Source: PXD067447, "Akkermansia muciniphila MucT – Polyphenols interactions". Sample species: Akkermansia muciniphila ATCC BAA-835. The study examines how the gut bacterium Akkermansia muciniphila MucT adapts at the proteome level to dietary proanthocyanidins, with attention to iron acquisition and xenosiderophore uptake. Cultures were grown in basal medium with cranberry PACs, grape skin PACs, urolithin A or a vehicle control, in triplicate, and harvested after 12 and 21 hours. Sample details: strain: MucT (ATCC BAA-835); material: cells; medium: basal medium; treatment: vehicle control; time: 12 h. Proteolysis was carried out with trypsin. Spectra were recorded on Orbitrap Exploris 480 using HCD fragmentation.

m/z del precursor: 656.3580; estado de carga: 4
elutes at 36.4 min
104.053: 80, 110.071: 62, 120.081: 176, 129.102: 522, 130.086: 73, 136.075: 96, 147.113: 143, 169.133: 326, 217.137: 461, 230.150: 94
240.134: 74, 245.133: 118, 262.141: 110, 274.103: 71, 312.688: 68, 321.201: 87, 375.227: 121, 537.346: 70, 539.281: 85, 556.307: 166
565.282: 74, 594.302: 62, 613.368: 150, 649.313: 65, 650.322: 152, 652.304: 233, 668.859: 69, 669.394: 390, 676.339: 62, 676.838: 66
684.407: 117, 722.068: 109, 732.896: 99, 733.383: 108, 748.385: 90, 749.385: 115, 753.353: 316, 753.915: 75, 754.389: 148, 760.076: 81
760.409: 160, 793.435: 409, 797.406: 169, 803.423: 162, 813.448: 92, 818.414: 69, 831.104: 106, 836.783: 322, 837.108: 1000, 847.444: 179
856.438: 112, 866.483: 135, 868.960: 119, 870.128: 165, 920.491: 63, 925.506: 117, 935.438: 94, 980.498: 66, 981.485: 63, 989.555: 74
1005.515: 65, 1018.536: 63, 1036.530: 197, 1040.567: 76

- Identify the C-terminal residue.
  That is lysine (K).

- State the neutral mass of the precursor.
  2621.403 Da, where the mass equals 4 times (m/z − 1.00728).

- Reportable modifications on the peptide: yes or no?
  The answer is no.

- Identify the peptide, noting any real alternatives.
  IMGEITKITEGIATKGNYDLVLDK
Probability correct: 99%

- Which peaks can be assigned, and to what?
  immonium M 104.053; y1-18 129.102; y1-17 130.086; immonium Y 136.075; y1 147.113; a2 217.137; b2 245.133; y2 262.141; y3 375.227; y12^2 668.859; y14^2 753.915; y22^3 793.435; b16-18^2 813.448; y23^3 837.108; y7-18 847.444; y16^2 868.960; y17^2 925.506; y18^2 989.555; b19^2 1018.536; y9 1036.530